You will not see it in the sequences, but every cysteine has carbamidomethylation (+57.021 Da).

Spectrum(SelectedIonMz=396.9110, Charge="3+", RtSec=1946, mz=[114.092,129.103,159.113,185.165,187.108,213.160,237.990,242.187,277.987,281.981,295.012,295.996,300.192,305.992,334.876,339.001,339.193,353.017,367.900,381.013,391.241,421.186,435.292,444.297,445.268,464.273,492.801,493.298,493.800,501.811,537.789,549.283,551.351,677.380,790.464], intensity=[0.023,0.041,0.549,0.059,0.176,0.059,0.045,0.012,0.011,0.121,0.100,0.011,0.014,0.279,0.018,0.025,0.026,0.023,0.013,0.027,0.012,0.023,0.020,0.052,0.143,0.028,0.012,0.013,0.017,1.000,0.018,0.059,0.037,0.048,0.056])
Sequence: SVLVIKKMRD
Certainty: 99%
Other possibilities: none close
Formula: C52H97N15O14S
Calculated monoisotopic mass: 1187.7060 Da
Precursor mass error: +4.3 ppm
Intensity explained: 73%
Bond coverage: 7 of 9
Protein: NAD kinase (NADK, O95544)
Species: Homo sapiens
Residues the ladder does not order: M8-D10
Annotated peaks: {"a2": 159.11, "int(VL-CO)": 185.17, "b2": 187.11, "int(VL)": 213.16, "int(IK)": 242.19, "b3": 300.19, "y8+++": 334.88, "y5++": 339.19, "y9+++": 367.90, "y3": 421.19, "y7++": 445.27, "y8-H2O++": 492.80, "y8-NH3++": 493.30, "y8++": 501.81, "y4": 549.28, "y9++": 551.35, "y5": 677.38, "y6": 790.46}

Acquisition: The analysed material came from Homo sapiens. For these spectra the fragmentation method was HCD.